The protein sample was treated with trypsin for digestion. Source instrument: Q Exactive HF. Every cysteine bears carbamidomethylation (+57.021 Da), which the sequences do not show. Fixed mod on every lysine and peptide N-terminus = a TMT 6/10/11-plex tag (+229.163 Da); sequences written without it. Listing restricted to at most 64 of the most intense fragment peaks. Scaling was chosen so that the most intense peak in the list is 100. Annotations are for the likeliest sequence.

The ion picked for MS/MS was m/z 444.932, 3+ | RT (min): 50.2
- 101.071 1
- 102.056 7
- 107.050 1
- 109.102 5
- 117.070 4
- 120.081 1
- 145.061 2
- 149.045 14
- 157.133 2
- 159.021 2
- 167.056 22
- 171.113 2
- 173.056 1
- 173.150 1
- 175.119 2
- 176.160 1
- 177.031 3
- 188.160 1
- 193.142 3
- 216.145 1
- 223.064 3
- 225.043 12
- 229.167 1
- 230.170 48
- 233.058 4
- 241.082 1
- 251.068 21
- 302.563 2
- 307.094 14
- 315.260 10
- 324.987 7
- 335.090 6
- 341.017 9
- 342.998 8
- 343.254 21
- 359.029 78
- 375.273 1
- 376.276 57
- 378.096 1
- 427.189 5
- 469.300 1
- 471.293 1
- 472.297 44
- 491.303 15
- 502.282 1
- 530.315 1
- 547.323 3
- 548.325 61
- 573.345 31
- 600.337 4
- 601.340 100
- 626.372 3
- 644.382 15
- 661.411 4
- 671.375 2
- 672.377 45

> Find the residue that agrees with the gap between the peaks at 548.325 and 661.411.
Peak-to-peak difference 113.086; matches leucine or isoleucine (L/I), residue mass 113.084.

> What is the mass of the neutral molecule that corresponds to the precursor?
Result 1331.774 Da; calc: (m/z − 1.00728) × 3.

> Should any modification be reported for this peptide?
No, none.

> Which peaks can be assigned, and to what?
y_1	376.276
y_2	491.303
y_3	548.325
y_4	661.411
b_1	343.254
b_2	472.297
b_3	601.340
b_4	672.377
y_3-H2O	530.315
y_4-NH3	644.382
a_1	315.260
a_3	573.345
GD-CO internal	145.061
LG internal	171.113
GD internal	173.056
imm. E	102.056
tag ion	230.170

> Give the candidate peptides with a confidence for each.
IEEALGDK [99%]

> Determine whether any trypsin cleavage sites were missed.
None were missed.

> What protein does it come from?
Beta-enolase (Eno3, P21550), residues 413 to 420.

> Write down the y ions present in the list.
y1, y2, y3 and y4.

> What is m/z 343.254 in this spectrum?
For m/z 343.254, the assignment is b_1: the first residue (I), charge 1+.